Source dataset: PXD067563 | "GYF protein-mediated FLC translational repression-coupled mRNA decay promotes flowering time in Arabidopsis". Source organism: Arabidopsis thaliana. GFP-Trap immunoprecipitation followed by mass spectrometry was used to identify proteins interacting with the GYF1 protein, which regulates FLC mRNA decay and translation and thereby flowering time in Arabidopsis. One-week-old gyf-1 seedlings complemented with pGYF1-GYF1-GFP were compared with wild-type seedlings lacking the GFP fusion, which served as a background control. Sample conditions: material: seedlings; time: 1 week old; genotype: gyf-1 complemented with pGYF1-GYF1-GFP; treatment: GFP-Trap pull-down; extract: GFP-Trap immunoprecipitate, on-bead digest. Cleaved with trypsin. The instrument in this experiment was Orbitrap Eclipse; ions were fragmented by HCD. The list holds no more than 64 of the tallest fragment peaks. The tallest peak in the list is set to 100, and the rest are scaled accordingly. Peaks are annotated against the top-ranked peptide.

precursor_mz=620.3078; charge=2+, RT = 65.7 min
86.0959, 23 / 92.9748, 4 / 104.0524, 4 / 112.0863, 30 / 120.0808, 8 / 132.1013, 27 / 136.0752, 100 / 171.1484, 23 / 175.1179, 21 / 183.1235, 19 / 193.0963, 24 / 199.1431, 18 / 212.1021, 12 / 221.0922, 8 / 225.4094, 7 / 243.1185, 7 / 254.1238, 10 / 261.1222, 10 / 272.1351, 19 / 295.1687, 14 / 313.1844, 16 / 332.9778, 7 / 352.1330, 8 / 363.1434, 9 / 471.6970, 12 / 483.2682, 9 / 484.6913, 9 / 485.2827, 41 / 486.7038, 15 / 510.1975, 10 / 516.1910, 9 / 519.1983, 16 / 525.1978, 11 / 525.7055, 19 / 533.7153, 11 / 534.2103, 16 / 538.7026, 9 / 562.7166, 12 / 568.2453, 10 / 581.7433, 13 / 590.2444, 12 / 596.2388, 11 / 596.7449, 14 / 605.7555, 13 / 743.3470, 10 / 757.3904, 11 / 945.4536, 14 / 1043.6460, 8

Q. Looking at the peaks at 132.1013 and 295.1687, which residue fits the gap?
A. Here the gap is 163.0674, a match for tyrosine (Y) with its residue mass of 163.0633.

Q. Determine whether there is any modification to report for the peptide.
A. Nope.

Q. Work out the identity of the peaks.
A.
m/z 136.0752: imm Y
m/z 132.1013: y1
m/z 86.0959: imm L/I
m/z 171.1484: a2
m/z 199.1431: b2
m/z 313.1844: b3
m/z 295.1687: y2
m/z 945.4536: b9
m/z 757.3904: b7
m/z 743.3470: y6
m/z 352.1330: int(YMG)
m/z 104.0524: imm M

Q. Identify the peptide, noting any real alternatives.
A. {"VVNPSPYMGYL": "99%"}

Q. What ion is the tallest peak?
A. m/z 136.0752 is imm Y: the immonium ion of tyrosine.

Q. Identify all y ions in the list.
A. y1, y2 and y6.

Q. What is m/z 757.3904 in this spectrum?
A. Identity of m/z 757.3904: b7 - the first 7 residues (VVNPSPY), charge 1+.